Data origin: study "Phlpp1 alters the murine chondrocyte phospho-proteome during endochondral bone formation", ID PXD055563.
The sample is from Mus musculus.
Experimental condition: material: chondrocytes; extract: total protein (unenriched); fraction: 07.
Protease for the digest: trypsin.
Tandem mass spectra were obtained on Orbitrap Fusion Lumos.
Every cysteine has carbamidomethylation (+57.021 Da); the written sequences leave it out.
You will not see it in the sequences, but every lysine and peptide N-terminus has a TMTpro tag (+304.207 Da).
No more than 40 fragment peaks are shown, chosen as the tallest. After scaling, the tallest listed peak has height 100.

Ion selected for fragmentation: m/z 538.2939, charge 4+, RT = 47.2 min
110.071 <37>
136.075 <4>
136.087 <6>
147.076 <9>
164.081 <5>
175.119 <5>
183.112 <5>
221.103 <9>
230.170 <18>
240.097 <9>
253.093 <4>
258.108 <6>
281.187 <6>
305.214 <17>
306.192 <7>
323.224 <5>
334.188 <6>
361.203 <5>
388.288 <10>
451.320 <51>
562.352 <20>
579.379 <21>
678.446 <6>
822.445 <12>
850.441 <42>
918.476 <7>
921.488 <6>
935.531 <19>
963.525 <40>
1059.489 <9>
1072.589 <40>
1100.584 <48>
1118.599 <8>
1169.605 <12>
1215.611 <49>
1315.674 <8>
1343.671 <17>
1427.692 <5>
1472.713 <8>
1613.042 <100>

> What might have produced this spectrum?
RMEELHN(deam)QEVQK (confidence 95%)

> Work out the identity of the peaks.
110.071 -> immonium H | 240.097 -> int QE-H2O | 253.093 -> int HN(deam) | 258.108 -> int QE | 305.214 -> intact tag | 361.203 -> b3^2+ | 451.320 -> y1 | 562.352 -> y2-NH3 | 579.379 -> y2 | 678.446 -> y3 | 822.445 -> a4 | 850.441 -> b4 | 935.531 -> a5 | 963.525 -> b5 | 1072.589 -> a6 | 1100.584 -> b6 | 1215.611 -> b7 | 1315.674 -> a8 | 1343.671 -> b8 | 1472.713 -> b9

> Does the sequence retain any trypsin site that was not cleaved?
1 left uncut: after R1.